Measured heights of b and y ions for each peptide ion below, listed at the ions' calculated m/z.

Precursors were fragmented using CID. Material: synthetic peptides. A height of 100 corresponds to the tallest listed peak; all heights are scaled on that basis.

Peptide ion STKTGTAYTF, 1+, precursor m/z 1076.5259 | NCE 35
989.494 ... 3 [y9] | 911.447 ... 92 [b9]
888.446 ... 54 [y8] | 810.399 ... 100 [b8]
760.351 ... 24 [y7] | 659.304 ... 5 [y6]
647.336 ... 46 [b7] | 602.282 ... 2 [y5]
576.299 ... 25 [b6] | 501.234 ... 1 [y4]
475.251 ... 7 [b5] | 430.197 ... 3 [y3]
418.230 ... 9 [b4] | 317.182 ... 2 [b3]

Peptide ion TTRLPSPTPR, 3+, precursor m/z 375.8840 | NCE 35
854.473 ... 1 [b8] | 767.441 ... 1 [y7]
753.425 ... 1 [b7] | 656.373 ... 20 [b6]
654.357 ... 1 [y6] | 569.341 ... 1 [b5]
557.304 ... 5 [y5] | 512.799 ... 13 [y9(2+)]
476.267 ... 1 [b9(2+)] | 472.288 ... 10 [b4]
470.272 ... 77 [y4] | 462.275 ... 33 [y8(2+)]
427.740 ... 9 [b8(2+)] | 384.224 ... 1 [y7(2+)]
373.219 ... 1 [y3] | 359.204 ... 5 [b3]
328.690 ... 100 [b6(2+)] | 327.682 ... 7 [y6(2+)]
285.174 ... 8 [b5(2+)] | 272.172 ... 18 [y2]
236.648 ... 3 [b4(2+)] | 235.640 ... 62 [y4(2+)]
203.103 ... 8 [b2] | 187.113 ... 1 [y3(2+)]
175.119 ... 7 [y1] | 136.589 ... 1 [y2(2+)]

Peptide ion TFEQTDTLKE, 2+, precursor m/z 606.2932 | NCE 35
1110.531 ... 1 [y9] | 1064.526 ... 12 [b9]
963.463 ... 100 [y8] | 936.431 ... 41 [b8]
834.420 ... 34 [y7] | 823.347 ... 6 [b7]
722.299 ... 10 [b6] | 706.362 ... 29 [y6]
607.272 ... 1 [b5] | 555.769 ... 6 [y9(2+)]
532.767 ... 7 [b9(2+)] | 506.225 ... 10 [b4]
490.287 ... 16 [y4] | 482.235 ... 9 [y8(2+)]
417.714 ... 1 [y7(2+)] | 389.239 ... 6 [y3]
378.166 ... 10 [b3] | 353.685 ... 1 [y6(2+)]
303.161 ... 1 [y5(2+)] | 276.155 ... 19 [y2]
249.123 ... 28 [b2]

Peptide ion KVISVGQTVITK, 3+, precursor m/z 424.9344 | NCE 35
1025.635 ... 1 [b10] | 932.541 ... 1 [y9]
912.551 ... 2 [b9] | 845.509 ... 1 [y8]
813.483 ... 4 [b8] | 746.441 ... 12 [y7]
712.435 ... 14 [b7] | 689.419 ... 14 [y6]
584.377 ... 27 [b6] | 563.845 ... 39 [b11(2+)]
561.361 ... 76 [y5] | 527.355 ... 100 [b5]
523.316 ... 7 [y10(2+)] | 513.321 ... 18 [b10(2+)]
466.774 ... 18 [y9(2+)] | 460.313 ... 41 [y4]
456.779 ... 47 [b9(2+)] | 428.287 ... 24 [b4]
423.258 ... 1 [y8(2+)] | 373.724 ... 46 [y7(2+)]
361.245 ... 64 [y3] | 356.721 ... 55 [b7(2+)]
345.213 ... 24 [y6(2+)] | 341.255 ... 37 [b3]
292.692 ... 35 [b6(2+)] | 281.184 ... 17 [y5(2+)]
264.181 ... 8 [b5(2+)] | 248.160 ... 18 [y2]
230.660 ... 6 [y4(2+)] | 228.171 ... 5 [b2]
181.126 ... 1 [y3(2+)] | 171.131 ... 1 [b3(2+)]
147.113 ... 7 [y1]

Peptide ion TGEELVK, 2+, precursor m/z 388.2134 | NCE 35
674.372 ... 74 [y6] | 629.314 ... 29 [b6]
617.350 ... 100 [y5] | 530.246 ... 16 [b5]
488.308 ... 34 [y4] | 417.162 ... 7 [b4]
359.265 ... 17 [y3] | 337.690 ... 6 [y6(2+)]
309.179 ... 2 [y5(2+)] | 288.119 ... 15 [b3]
246.181 ... 16 [y2] | 159.076 ... 34 [b2]
147.113 ... 31 [y1]

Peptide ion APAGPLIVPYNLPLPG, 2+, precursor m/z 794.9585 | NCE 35
1420.820 ... 1 [y14] | 1416.825 ... 100 [b14]
1349.783 ... 1 [y13] | 1303.741 ... 1 [b13]
1292.761 ... 1 [y12] | 1206.688 ... 82 [b12]
1195.708 ... 1 [y11] | 1093.604 ... 10 [b11]
1082.625 ... 1 [y10] | 979.561 ... 4 [b10]
969.540 ... 29 [y9] | 870.472 ... 50 [y8]
816.498 ... 1 [b9] | 773.419 ... 6 [y7]
719.445 ... 54 [b8] | 620.377 ... 30 [b7]
610.356 ... 3 [y6] | 507.293 ... 2 [b6]
496.313 ... 4 [y5] | 394.208 ... 1 [b5]
383.229 ... 23 [y4] | 297.156 ... 1 [b4]
286.176 ... 1 [y3] | 240.134 ... 1 [b3]

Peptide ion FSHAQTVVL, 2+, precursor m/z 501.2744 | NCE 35
870.447 ... 49 [b8] | 854.473 ... 1 [y8]
771.378 ... 71 [b7] | 767.441 ... 1 [y7]
672.310 ... 4 [b6] | 630.382 ... 1 [y6]
571.262 ... 7 [b5] | 559.345 ... 1 [y5]
443.204 ... 3 [b4] | 435.727 ... 100 [b8(2+)]
431.286 ... 3 [y4] | 427.740 ... 41 [y8(2+)]
386.193 ... 14 [b7(2+)] | 384.224 ... 1 [y7(2+)]
372.167 ... 4 [b3] | 330.239 ... 1 [y3]
286.135 ... 1 [b5(2+)] | 235.108 ... 1 [b2]
231.170 ... 34 [y2] | 222.106 ... 1 [b4(2+)]

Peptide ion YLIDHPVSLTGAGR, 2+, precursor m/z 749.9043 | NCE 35
1335.738 ... 1 [y13] | 1324.690 ... 1 [b13]
1267.668 ... 1 [b12] | 1222.654 ... 4 [y12]
1196.631 ... 1 [b11] | 1139.609 ... 1 [b10]
1109.570 ... 10 [y11] | 1038.562 ... 2 [b9]
994.543 ... 14 [y10] | 925.478 ... 1 [b8]
857.484 ... 100 [y9] | 838.446 ... 4 [b7]
760.431 ... 6 [y8] | 739.377 ... 2 [b6]
668.373 ... 3 [y13(2+)] | 661.363 ... 13 [y7]
642.325 ... 31 [b5] | 634.338 ... 1 [b12(2+)]
611.831 ... 18 [y12(2+)] | 574.331 ... 4 [y6]
570.308 ... 1 [b10(2+)] | 555.289 ... 6 [y11(2+)]
505.266 ... 3 [b4] | 497.775 ... 14 [y10(2+)]
463.243 ... 1 [b8(2+)] | 461.247 ... 5 [y5]
429.246 ... 3 [y9(2+)] | 390.239 ... 1 [b3]
360.199 ... 2 [y4] | 331.185 ... 1 [y7(2+)]
303.178 ... 1 [y3] | 277.155 ... 4 [b2]
232.140 ... 1 [y2]

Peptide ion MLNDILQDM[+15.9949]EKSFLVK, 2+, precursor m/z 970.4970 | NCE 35
1808.946 ... 1 [y15] | 1793.881 ... 3 [b15]
1695.862 ... 7 [y14] | 1694.813 ... 4 [b14]
1581.819 ... 6 [y13] | 1581.729 ... 6 [b13]
1466.792 ... 7 [y12] | 1434.660 ... 8 [b12]
1353.708 ... 17 [y11] | 1347.628 ... 3 [b11]
1240.624 ... 16 [y10] | 1219.533 ... 6 [b10]
1112.566 ... 17 [y9] | 1090.491 ... 10 [b9]
997.539 ... 17 [y8] | 943.455 ... 100 [b8]
904.977 ... 30 [y15(2+)] | 897.444 ... 23 [b15(2+)]
850.503 ... 14 [y7] | 848.435 ... 20 [y14(2+)]
847.910 ... 12 [b14(2+)] | 828.428 ... 14 [b7]
791.413 ... 11 [y13(2+)] | 791.368 ... 11 [b13(2+)]
733.900 ... 33 [y12(2+)] | 721.461 ... 21 [y6]
700.370 ... 31 [b6] | 677.358 ... 15 [y11(2+)]
674.318 ... 18 [b11(2+)] | 620.816 ... 3 [y10(2+)]
593.366 ... 19 [y5] | 587.286 ... 9 [b5]
506.334 ... 9 [y4] | 499.273 ... 3 [y8(2+)]
474.202 ... 9 [b4] | 359.265 ... 5 [y3]
359.175 ... 5 [b3]

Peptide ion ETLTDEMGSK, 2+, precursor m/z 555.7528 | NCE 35
981.456 ... 1 [y9] | 964.393 ... 2 [b9]
880.408 ... 21 [y8] | 877.361 ... 1 [b8]
820.339 ... 2 [b7] | 767.324 ... 80 [y7]
689.299 ... 1 [b6] | 666.276 ... 100 [y6]
560.256 ... 1 [b5] | 551.249 ... 4 [y5]
491.232 ... 3 [y9(2+)] | 445.229 ... 4 [b4]
440.708 ... 30 [y8(2+)] | 422.207 ... 31 [y4]
384.166 ... 4 [y7(2+)] | 344.182 ... 3 [b3]
291.166 ... 35 [y3] | 276.128 ... 1 [y5(2+)]
234.145 ... 8 [y2] | 231.098 ... 4 [b2]

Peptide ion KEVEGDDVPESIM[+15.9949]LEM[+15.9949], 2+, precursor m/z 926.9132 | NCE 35
1687.773 ... 2 [b15] | 1595.682 ... 1 [y14]
1558.730 ... 6 [b14] | 1496.613 ... 2 [y13]
1445.646 ... 5 [b13] | 1367.571 ... 2 [y12]
1310.549 ... 1 [y11] | 1298.611 ... 14 [b12]
1195.522 ... 2 [y10] | 1185.527 ... 4 [b11]
1098.495 ... 7 [b10] | 1080.495 ... 5 [y9]
981.427 ... 95 [y8] | 969.452 ... 1 [b9]
884.374 ... 1 [y7] | 872.400 ... 100 [b8]
844.390 ... 14 [b15(2+)] | 779.869 ... 2 [b14(2+)]
773.331 ... 6 [b7] | 755.331 ... 6 [y6]
723.327 ... 2 [b13(2+)] | 668.299 ... 3 [y5]
658.304 ... 2 [b6] | 593.267 ... 1 [b11(2+)]
555.215 ... 7 [y4] | 549.751 ... 1 [b10(2+)]
543.277 ... 1 [b5] | 486.256 ... 1 [b4]
485.230 ... 1 [b9(2+)] | 408.180 ... 2 [y3]
357.213 ... 1 [b3] | 295.096 ... 1 [y2]